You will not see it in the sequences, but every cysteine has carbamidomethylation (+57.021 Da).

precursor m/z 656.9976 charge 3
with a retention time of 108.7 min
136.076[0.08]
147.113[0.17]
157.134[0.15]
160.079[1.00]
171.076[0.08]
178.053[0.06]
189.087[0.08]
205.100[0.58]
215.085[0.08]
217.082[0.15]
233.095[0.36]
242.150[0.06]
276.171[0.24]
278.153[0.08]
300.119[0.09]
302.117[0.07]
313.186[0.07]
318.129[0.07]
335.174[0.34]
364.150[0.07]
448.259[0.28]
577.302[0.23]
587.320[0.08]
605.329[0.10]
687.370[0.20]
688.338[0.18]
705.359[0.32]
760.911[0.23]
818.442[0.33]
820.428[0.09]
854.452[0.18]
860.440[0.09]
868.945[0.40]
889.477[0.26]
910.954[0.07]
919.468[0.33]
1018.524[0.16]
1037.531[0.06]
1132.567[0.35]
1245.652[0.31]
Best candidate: MTSEFKLNEALQELGMK
Conf.: very high
Mods: none
Elemental formula: C85H141N21O28S2
Mass error: +0.7 ppm
Backbone bonds with an ion: 15 of 16
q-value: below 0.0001
Protein match: Serpin domain-containing protein (NEMVEDRAFT_v1g122048, A7SKW7)
Position in protein: 268-284
Organism: Nematostella vectensis
Precursor neutral mass: 1967.971 Da
Peak identities: 147.11 y1; 171.08 internal-TS-H2O; 189.09 internal-TS; 205.10 a2; 215.09 b2-H2O; 217.08 internal-SE; 233.10 b2; 242.15 internal-LQ; 276.17 internal-FK; 278.15 y2; 300.12 internal-TSE-H2O; 302.12 b3-H2O; 313.19 internal-ALQ; 318.13 internal-TSE; 335.17 y3; 364.15 internal-SEF; 448.26 y4; 577.30 y5; 687.37 y12++; 688.34 y6-NH3; 705.36 y6; 760.91 y13++; 818.44 y7; 860.44 y15-NH3++; 868.95 y15++; 889.48 y8; 910.95 y16-NH3++; 919.47 y16++; 1018.52 y9; 1132.57 y10; 1245.65 y11

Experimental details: The sample was taken from Nematostella vectensis. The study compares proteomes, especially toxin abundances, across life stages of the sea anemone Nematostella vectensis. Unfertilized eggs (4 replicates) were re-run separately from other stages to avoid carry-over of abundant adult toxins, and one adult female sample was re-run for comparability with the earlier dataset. The digest was prepared with trypsin. Fragmentation: HCD; instrument: Q Exactive.